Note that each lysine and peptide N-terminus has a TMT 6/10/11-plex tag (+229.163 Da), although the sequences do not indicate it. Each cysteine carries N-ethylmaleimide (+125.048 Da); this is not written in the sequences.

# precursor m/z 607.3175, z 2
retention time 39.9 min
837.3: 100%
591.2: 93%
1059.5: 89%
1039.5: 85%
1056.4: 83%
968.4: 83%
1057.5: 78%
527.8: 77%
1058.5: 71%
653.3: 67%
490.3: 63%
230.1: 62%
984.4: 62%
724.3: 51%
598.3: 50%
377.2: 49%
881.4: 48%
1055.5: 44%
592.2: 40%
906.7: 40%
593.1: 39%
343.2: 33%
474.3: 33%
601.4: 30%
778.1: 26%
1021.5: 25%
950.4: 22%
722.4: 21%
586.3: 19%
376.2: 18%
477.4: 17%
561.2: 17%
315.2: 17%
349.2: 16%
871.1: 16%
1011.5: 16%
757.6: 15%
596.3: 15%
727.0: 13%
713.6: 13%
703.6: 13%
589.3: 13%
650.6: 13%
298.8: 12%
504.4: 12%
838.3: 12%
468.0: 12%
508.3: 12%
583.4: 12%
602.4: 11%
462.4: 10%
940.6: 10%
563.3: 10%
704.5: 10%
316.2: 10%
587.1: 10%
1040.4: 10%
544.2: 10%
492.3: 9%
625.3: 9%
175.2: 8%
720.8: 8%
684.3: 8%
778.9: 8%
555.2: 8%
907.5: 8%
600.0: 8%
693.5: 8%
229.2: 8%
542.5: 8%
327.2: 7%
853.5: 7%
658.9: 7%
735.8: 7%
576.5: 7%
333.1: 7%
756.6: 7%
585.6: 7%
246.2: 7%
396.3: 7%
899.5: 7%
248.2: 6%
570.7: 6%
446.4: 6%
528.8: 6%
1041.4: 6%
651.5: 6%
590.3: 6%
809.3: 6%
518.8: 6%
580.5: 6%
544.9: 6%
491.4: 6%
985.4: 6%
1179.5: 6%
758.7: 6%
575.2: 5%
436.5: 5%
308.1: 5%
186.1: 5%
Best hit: FLYCSAR (confidence 0.99)
Modified residues: only the fixed ones | Calculated mass: 1212.6164 Da | Bond coverage: 6 of 6 | Neutral mass: 1212.620 Da
Explained peaks: 175.2: y(1)+, 229.2: y(2)-NH3+, 246.2: y(2)+, 315.2: y(3)-H2O+, 333.1: y(3)+, 349.2: a(1)+, 377.2: b(1)+, 462.4: a(2)+, 490.3: b(2)+, 491.4: b(2)+ 13C, 544.2: y(4)-NH3+, 561.2: y(4)+, 598.3: precursor-H2O++, 625.3: a(3)+, 653.3: b(3)+, 724.3: y(5)+, 837.3: y(6)+, 838.3: y(6)+ 13C, 881.4: b(4)+, 950.4: b(5)-H2O+, 968.4: b(5)+, 1011.5: a(6)+, 1021.5: b(6)-H2O+, 1039.5: b(6)+, 1040.4: b(6)+ 13C

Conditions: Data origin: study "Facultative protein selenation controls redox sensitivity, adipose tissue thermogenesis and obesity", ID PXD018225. Organism: Mus musculus. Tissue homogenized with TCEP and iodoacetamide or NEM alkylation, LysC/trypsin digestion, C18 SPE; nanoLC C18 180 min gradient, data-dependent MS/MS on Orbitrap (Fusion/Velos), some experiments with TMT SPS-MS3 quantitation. Protein cleavage by trypsin. Mass spectrometer LTQ Orbitrap Velos, fragmentation CID. Fragment masses are of low resolution, good to about 0.5 m/z.